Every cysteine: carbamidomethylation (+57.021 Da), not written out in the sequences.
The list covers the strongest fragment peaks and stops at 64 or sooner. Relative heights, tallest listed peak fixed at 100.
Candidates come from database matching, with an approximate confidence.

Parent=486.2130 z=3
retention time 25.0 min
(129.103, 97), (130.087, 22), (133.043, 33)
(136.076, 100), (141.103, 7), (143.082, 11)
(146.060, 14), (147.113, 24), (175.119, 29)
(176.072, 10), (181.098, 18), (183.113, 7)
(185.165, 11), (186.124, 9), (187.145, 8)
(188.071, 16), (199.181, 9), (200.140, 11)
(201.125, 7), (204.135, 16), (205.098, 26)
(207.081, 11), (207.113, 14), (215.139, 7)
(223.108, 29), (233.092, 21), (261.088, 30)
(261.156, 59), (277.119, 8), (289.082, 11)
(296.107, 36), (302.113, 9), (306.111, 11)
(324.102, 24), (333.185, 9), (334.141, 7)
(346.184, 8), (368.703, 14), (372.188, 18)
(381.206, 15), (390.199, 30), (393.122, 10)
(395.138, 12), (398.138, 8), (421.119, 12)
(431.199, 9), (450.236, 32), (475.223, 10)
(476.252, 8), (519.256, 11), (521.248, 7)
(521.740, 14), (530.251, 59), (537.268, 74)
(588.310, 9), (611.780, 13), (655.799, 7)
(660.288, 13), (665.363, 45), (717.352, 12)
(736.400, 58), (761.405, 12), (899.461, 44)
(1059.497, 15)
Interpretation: M[+15.9949]SYCYAKFEGGK
Estimated probability: 0.99
Mods: oxidation on M1
Molecular formula: C64H93N15O20S2
Precursor error: +0.6 ppm
Matched intensity: 69%
Cleavages seen: 10 of 11
From protein: Fibrillin-1 (FBN1, P35555)
Protein's organism: Homo sapiens
Measured neutral mass: 1455.617 Da
Order not shown by the fragments: M1-S2
Ion assignments: [(147.113, "y1"), (204.135, "y2"), (261.156, "y3"), (390.199, "y4"), (537.268, "y5"), (665.363, "y6"), (333.185, "y6(2+)"), (736.400, "y7"), (368.703, "y7(2+)"), (899.461, "y8"), (450.236, "y8(2+)"), (1059.497, "y9"), (530.251, "y9(2+)"), (611.780, "y10(2+)"), (398.138, "b3"), (129.103, "y1-18"), (130.087, "y1-17"), (186.124, "y2-18"), (372.188, "y4-18"), (519.256, "y5-18"), (521.248, "y9-18(2+)"), (521.740, "y9-17(2+)"), (334.141, "b3-64"), (207.081, "a2"), (200.140, "int. AK"), (277.119, "int. FE"), (296.107, "int. YC-28"), (324.102, "int. YC"), (395.138, "int. CYA"), (476.252, "int. AKFE"), (133.043, "immonium C(cam)"), (136.076, "immonium Y")]

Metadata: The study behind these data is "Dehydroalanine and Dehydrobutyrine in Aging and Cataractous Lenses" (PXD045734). The sample was obtained from Homo sapiens. Conditions of this sample: material: lens fiber cells; extract: urea-insoluble fraction. The peptides result from digestion with trypsin. Fragmentation by HCD; spectra measured on Q Exactive.